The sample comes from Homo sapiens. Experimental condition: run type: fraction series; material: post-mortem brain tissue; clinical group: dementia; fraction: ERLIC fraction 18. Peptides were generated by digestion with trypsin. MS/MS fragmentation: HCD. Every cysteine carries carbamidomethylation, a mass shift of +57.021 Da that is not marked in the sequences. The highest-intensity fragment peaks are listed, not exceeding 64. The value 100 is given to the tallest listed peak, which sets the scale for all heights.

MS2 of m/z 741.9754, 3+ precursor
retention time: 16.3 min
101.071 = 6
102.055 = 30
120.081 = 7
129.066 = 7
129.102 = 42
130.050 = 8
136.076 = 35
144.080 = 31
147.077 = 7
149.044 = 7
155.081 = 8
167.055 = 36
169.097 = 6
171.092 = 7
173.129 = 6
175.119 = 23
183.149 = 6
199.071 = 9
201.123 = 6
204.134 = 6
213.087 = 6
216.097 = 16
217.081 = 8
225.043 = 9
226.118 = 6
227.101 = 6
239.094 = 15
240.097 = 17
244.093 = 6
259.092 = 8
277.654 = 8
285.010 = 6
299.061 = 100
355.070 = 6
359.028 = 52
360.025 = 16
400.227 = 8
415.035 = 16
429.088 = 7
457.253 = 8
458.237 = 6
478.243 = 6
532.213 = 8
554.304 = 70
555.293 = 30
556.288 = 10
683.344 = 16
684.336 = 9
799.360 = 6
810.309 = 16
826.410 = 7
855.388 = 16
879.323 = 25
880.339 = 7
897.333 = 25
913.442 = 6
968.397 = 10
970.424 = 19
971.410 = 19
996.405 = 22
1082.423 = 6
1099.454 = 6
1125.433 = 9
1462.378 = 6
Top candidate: MREDYDSVEQ[+0.9840]DGDEPGPQR (prob. 99%)
Molecular formula: C89H134N26O39S; Calculated monoisotopic mass: 2222.9022 Da; Precursor error: +1.0 ppm; Explained intensity: 37%; Cleavages seen: 12 of 18; Protein match: RNA-binding protein 8A (RBM8A, Q9Y5S9); Residues: 50-68; Organism: Homo sapiens; Residues the ladder does not order: M1-D4, Y5-D6, G12-D13, P17-Q18
Peak assignments: 101.071 -> imm. Q, 102.055 -> imm. E, 136.076 -> imm. Y, 175.119 -> y1, 277.654 -> y5^2, 400.227 -> y3, 457.253 -> y4, 532.213 -> b4, 554.304 -> y5, 683.344 -> y6, 810.309 -> b6, 855.388 -> y8, 879.323 -> b7-18, 897.333 -> b7, 970.424 -> y9, 996.405 -> b8, 1082.423 -> y10-17, 1099.454 -> y10, 1125.433 -> b9